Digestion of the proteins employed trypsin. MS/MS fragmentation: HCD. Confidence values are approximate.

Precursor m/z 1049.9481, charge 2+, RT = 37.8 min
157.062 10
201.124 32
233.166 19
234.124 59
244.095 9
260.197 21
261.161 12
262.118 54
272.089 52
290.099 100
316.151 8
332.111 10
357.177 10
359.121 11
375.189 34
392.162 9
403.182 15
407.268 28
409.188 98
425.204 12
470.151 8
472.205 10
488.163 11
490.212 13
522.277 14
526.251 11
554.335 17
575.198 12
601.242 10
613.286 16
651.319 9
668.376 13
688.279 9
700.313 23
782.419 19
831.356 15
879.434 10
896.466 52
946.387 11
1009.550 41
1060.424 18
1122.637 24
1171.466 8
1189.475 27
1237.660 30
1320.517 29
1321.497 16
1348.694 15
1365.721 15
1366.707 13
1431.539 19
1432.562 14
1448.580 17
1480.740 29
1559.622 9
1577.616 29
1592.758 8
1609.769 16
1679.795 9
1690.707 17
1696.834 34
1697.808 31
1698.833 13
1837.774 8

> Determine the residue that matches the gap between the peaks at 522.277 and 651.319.
It works out to 129.042, which fits glutamate (E) (residue mass 129.043).

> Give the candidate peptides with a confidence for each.
NFFLEQMENDMSSTYDK - almost certain

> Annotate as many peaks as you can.
b3 409.188
a2 234.124
b2 262.118
y13 1577.616
y11 1320.517
y10 1189.475
y6 700.313
y12-NH3 1431.539
y9 1060.424
y14 1690.707
y12 1448.580
y5 613.286
y7 831.356
b4 522.277
y3 425.204
int. END 359.121
y8 946.387
y4 526.251
y13-H2O 1559.622
b5 651.319
b3-NH3 392.162
b15 1837.774
y10-H2O 1171.466

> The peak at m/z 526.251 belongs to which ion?
The signal at m/z 526.251 is annotated y4: the last 4 residues (TYDK), charge 1+.

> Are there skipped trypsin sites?
It has none.